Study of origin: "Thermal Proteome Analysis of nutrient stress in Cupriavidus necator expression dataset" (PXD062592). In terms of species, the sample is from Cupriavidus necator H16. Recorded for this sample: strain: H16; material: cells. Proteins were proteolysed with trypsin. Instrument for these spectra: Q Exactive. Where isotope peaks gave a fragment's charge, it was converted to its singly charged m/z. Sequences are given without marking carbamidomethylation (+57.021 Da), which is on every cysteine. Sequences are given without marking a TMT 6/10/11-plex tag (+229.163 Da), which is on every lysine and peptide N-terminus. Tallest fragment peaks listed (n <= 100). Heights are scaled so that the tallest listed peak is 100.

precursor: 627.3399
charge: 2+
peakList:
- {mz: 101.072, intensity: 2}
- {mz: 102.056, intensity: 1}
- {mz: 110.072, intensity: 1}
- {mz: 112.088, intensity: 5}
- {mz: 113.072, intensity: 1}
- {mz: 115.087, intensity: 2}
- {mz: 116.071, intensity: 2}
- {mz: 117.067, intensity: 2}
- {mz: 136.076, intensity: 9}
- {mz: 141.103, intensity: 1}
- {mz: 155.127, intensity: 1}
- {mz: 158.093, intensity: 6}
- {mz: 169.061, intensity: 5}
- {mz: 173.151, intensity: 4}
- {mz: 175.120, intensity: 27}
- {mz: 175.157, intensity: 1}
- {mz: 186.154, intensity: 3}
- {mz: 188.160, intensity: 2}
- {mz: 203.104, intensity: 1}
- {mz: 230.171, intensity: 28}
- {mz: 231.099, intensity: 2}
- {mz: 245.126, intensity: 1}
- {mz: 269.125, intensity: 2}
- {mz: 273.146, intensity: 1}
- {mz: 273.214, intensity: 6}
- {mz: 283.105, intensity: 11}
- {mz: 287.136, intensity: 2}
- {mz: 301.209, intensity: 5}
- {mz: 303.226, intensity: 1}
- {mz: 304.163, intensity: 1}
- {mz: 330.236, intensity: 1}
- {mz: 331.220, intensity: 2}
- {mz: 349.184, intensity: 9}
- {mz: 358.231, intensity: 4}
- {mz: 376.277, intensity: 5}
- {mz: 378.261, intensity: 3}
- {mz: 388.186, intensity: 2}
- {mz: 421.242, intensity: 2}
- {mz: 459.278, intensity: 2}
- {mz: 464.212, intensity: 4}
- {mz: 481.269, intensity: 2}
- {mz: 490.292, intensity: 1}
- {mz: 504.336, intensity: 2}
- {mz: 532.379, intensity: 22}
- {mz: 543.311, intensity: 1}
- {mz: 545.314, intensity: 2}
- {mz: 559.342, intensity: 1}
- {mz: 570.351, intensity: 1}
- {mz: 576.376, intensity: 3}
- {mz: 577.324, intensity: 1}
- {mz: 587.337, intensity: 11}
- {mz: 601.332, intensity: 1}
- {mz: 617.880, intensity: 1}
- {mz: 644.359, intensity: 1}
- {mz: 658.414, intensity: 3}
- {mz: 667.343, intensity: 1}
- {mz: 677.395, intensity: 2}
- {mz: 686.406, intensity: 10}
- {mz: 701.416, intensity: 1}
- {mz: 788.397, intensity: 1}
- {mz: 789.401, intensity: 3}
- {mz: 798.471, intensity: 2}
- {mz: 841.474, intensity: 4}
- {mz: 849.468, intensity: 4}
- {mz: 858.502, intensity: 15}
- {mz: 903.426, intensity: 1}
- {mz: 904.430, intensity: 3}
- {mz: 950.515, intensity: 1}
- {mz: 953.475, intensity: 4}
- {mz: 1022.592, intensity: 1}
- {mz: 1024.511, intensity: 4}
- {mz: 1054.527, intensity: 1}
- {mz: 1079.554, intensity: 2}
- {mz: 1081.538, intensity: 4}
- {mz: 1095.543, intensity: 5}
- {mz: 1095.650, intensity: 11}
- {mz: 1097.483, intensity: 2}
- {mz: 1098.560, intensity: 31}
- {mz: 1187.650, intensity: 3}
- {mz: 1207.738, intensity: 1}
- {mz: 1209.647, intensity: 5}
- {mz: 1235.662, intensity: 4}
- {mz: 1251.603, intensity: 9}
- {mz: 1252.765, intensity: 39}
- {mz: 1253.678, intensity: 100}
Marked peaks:
ion	m/z
y1 +R	175.120
y2 +E	304.163
y5 +VYT	667.343
y8 +GTQ	953.475
b1 +A	301.209
b2 +G	358.231
b3 +T	459.278
b4 +Q	587.337
b5 +V	686.406
b6 +Y	849.468
b7 +T	950.515
b8 +E	1079.554
y1-17	158.093
y2-17	287.136
y3-17	388.186
a1	273.214
a2	330.236
a4	559.342
a5	658.414
precursor	1253.678
immonium Q	101.072
immonium E	102.056
immonium R-17	112.088
immonium Y	136.076
cleaved tag	230.171
Putative IDs: {"AGTQVYTER": "99%"}
Mods: only the fixed ones
Elemental formula: C51[13C]4H89N14[15N]O18
Monoisotopic mass: 1252.6615 Da
Error: +3.0 ppm
Matched intensity: 48%
Bonds covered: 8 of 8
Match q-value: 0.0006
Source protein: Hypothetical membrane associated protein (H16_A2590, Q0K8J8)
Position in protein: 122-130
Measured neutral mass: 1252.665 Da
Order taken from the database: none